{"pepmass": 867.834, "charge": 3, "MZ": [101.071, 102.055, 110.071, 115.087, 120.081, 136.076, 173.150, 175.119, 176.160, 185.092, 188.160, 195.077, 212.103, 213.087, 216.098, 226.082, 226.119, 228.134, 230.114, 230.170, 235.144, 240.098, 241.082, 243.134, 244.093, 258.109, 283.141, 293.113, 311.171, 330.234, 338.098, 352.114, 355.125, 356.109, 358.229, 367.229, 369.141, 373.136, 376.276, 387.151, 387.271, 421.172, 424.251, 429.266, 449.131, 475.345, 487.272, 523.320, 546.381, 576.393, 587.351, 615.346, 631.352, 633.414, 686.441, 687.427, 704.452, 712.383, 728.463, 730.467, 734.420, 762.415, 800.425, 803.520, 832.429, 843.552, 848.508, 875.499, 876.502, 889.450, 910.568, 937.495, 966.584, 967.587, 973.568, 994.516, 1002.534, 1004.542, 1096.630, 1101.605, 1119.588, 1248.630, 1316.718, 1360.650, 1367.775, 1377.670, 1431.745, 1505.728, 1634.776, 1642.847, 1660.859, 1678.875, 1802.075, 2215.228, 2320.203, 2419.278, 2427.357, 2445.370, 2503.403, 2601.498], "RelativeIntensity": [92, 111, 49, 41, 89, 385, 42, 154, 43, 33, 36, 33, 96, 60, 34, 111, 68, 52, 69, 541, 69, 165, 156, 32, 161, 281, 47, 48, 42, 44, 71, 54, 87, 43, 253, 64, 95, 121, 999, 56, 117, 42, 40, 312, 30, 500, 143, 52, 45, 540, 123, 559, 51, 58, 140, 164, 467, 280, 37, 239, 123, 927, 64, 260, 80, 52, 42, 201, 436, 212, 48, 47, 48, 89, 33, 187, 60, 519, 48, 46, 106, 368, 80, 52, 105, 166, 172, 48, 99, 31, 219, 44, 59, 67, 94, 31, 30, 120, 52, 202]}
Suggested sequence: [TMT6plex]-HGVYNPNK[TMT6plex]IFGVTTLDIVR [90%]
Elemental formula: C114[13C]8H195N29[15N]2O31 | Theoretical neutral mass: 2600.4844 Da | Cleavages seen: 7 of 18 | Measured neutral mass: 2600.480 Da
Marked peaks: 175.119 [y_1 +R], 387.271 [y_3 +IV], 973.568 [y_9], 1802.075 [y_14], 367.229 [b_1 +[TMT6plex]-H], 424.251 [b_2 +G], 523.320 [b_3 +V], 800.425 [b_5 +YN], 2215.228 [b_16], 2601.498 [precursor], 110.071 [imm(H)], 120.081 [imm(F)], 136.076 [imm(Y)], 230.170 [cleaved tag]

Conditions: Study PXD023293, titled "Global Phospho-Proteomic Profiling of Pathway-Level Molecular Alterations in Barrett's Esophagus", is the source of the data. Organism of origin: Homo sapiens. The sample: material: esophageal biopsy; multiplexed: Barrett's esophagus, paired adjacent normal and non-Barrett's control biopsies. Enzymatic digestion was performed using trypsin. Tandem mass spectra were obtained on Q Exactive HF-X. Where isotope peaks gave a fragment's charge, it was converted to its singly charged m/z.